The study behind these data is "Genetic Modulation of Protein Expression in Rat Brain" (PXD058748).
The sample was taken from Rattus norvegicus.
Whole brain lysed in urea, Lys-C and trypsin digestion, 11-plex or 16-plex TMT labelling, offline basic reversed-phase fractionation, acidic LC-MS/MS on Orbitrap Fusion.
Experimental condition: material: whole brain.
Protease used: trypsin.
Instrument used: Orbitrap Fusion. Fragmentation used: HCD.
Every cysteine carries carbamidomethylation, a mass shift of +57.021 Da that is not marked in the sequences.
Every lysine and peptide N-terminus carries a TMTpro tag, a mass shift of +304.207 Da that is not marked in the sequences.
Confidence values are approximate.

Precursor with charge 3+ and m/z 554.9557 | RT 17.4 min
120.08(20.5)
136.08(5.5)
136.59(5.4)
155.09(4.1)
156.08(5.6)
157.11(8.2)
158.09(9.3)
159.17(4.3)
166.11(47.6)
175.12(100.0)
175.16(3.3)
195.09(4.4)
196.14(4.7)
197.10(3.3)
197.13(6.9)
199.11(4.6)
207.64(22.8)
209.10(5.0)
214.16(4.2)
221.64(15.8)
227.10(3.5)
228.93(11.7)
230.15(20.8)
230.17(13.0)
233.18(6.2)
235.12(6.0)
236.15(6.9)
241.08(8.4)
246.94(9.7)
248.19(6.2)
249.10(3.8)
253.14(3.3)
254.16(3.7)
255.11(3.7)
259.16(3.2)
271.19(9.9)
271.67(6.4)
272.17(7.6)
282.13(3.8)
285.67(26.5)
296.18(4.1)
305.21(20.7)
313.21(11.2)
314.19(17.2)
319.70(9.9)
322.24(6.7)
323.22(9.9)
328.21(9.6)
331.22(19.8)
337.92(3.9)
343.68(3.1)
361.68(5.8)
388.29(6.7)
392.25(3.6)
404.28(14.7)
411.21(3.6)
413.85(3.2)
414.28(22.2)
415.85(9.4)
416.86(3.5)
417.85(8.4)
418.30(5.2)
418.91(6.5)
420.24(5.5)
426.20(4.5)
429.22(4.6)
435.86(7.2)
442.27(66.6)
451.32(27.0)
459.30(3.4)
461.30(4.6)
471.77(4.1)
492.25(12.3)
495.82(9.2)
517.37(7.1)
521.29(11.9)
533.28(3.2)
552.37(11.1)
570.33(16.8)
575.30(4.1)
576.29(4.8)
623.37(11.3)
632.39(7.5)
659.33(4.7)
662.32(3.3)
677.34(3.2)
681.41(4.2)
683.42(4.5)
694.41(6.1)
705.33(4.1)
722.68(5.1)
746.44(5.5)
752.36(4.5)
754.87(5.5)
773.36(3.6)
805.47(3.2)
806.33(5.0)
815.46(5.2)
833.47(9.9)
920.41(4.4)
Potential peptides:
1. HQIEEEFDRR: near certain
Modified residues: only the fixed ones
Theoretical neutral mass: 1661.8446 Da
Intensity explained: 45%
Backbone bonds with an ion: 7 of 9
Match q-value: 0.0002
Organism: Rattus norvegicus
Precursor neutral mass: 1661.845 Da
Order taken from the database: E6-D8
Interpreted peaks: imm. F 120.08, y1-H2O 157.11, y1-NH3 158.09, y2++ 166.11, y1 175.12, b1++ 221.64, b2++ 285.67, tag ion 305.21, y2-H2O 313.21, y2-NH3 314.19, y2 331.22, y5++ 361.68, a1 414.28, y6++ 426.20, y3-NH3 429.22, b1 442.27, b2 570.33, y4-H2O 575.30, y4-NH3 576.29, b3 683.42, y5-NH3 705.33